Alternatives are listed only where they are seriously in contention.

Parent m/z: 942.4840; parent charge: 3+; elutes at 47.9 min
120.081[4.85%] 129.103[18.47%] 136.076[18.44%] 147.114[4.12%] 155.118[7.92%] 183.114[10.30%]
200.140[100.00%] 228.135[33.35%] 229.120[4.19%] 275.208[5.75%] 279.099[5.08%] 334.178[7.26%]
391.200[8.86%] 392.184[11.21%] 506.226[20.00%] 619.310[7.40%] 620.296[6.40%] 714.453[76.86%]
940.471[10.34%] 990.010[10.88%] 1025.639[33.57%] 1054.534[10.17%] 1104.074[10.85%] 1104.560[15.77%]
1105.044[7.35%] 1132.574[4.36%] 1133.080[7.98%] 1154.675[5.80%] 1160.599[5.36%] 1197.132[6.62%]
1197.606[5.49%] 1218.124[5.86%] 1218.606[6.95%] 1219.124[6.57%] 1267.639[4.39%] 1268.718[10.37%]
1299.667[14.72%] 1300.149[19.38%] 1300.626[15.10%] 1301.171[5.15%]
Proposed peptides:
#1 NIYDIVEVGMM(+15.99)EFNEPTIPQTIKK (confidence 50%)
#2 NIYDIVEVGM(+15.99)MEFNEPTIPQTIKK (confidence 50%)
Localization is not certain.
Protein match: Sirohydrochlorin cobaltochelatase (cbiX, P61819); Taxon: Methanococcus maripaludis; Observed mass: 2824.430 Da
Fragment assignments, assuming the first: y1+ at 147.114, y2+ at 275.208, y6+ at 714.453, y9+ at 1025.639, y10+ at 1154.675, y11+ at 1268.718, y16++ at 940.471, y17++ at 990.010, y18++ at 1054.534, y19++ at 1104.074, y20++ at 1160.599, y21++ at 1218.124, y22++ at 1299.667, b2+ at 228.135, b3+ at 391.200, b4+ at 506.226, b5+ at 619.310, y1-H2O+ at 129.103, a2+ at 200.140, int DI at 229.120, int YD at 279.099, int IYD at 392.184, imm(F) at 120.081, imm(Y) at 136.076

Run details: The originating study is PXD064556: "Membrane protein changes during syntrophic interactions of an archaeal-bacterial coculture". The study covers Nitratidesulfovibrio vulgaris str. Hildenborough and Methanococcus maripaludis S2. Recorded for this sample: treatment: monoculture; material: whole cells; medium: CCMA medium, anaerobic, 37 °C; time: stationary phase. Digestion of the proteins employed trypsin. The peptide ions were fragmented by HCD; the mass spectrometer was Orbitrap Exploris 480.